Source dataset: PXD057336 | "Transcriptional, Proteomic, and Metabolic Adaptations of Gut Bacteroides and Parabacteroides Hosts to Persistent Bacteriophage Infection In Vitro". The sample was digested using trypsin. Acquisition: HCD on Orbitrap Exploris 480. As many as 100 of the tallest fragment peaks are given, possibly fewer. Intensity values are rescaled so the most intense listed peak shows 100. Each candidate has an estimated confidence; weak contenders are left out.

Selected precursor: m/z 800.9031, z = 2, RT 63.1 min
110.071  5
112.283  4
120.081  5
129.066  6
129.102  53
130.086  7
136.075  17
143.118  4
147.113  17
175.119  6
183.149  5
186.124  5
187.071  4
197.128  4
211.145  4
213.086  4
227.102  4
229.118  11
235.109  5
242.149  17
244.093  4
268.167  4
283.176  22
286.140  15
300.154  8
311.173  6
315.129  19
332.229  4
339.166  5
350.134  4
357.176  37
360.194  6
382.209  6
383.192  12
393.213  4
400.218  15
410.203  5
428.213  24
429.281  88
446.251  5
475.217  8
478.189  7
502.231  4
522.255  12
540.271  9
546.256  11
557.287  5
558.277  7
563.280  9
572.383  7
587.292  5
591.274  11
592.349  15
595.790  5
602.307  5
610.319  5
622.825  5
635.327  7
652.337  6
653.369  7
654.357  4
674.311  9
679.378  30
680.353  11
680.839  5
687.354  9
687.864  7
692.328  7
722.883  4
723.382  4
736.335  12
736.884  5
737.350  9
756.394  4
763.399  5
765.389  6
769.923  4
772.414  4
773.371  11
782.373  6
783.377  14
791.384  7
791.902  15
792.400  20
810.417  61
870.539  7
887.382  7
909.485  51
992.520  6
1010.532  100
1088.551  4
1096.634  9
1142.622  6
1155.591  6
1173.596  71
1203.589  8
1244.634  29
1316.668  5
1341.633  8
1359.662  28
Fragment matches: 147.113 -> y1 +K, 332.229 -> y3 +GK, 429.281 -> y4 +P, 592.349 -> y5 +Y, 679.378 -> y6 +S, 810.417 -> y7 +M, 909.485 -> y8 +V, 1010.532 -> y9 +T, 1173.596 -> y10 +Y, 1244.634 -> y11 +A, 622.825 -> y11^2+, 1359.662 -> y12 +D, 765.389 -> y14^2+ +GL, 129.066 -> b2 +AG, 242.149 -> b3 +L, 357.176 -> b4 +D, 428.213 -> b5 +A, 591.274 -> b6 +Y, 692.328 -> b7 +T, 129.102 -> y1-H2O, 130.086 -> y1-NH3, 992.520 -> y9-H2O, 1155.591 -> y10-H2O, 339.166 -> b4-H2O, 410.203 -> b5-H2O, 674.311 -> b7-H2O, 400.218 -> a5, 563.280 -> a6, 791.902 -> prec-H2O^2+, 186.124 -> internal GK, 187.071 -> internal DA, 229.118 -> internal LD, 235.109 -> internal AY, 283.176 -> internal PGK, 286.140 -> internal GLD, 300.154 -> internal LDA, 350.134 -> internal DAY, 136.075 -> immonium Y, 792.400 -> prec-H2O^2+ 13C
Rank 1: AGLDAYTVMSYPGKK (prob. 99%)
Molecular formula: C72H113N17O22S; Calculated mass: 1599.7967 Da; Precursor error: -3.1 ppm; Backbone bonds with an ion: 13 of 14; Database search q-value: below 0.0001